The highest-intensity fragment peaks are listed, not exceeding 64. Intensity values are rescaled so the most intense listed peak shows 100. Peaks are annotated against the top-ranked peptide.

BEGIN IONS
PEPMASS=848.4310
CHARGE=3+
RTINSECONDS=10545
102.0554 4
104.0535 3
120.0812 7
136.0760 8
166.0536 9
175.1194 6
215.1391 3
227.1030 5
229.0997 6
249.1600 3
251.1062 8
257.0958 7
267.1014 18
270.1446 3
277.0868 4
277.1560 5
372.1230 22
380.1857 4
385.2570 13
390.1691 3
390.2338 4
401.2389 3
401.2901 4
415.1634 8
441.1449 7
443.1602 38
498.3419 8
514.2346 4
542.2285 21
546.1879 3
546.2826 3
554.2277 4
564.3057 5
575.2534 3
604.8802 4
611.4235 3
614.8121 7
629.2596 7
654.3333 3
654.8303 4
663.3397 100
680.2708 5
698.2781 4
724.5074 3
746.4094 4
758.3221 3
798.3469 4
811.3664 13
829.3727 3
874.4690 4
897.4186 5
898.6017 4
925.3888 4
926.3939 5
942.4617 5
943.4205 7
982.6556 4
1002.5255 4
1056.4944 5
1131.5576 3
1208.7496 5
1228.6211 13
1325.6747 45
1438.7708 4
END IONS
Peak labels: y11(2+) (663.3397), y11 (1325.6747), b4 (443.1602), b3 (372.1230), b5 (542.2285), y10 (1228.6211), b8-18 (811.3664), immonium Y (136.0760), a4 (415.1634), b2 (257.0958), y10(2+) (614.8121), b6 (629.2596), a2 (229.0997), y1 (175.1194), b9 (942.4617), internal LY (277.1560), internal PE (227.1030), y8 (1002.5255), y6 (746.4094), b7-18 (698.2781), y3 (401.2901), a5 (514.2346), y12 (1438.7708), y11-17(2+) (654.8303), y7 (874.4690), immonium E (102.0554), internal SSLL (401.2389), internal LY-28 (249.1600), b8 (829.3727), y9 (1131.5576), y11-18(2+) (654.3333)
Peptide matches:
1. C(+39.99)LDAVSSLLYLPPEQQTEDLLR 75%
Precursor neutral mass: 2542.271 Da

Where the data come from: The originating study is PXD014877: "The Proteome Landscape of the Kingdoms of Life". Cleavage enzyme: trypsin. The peptide ions were fragmented by HCD; the mass spectrometer was Q Exactive.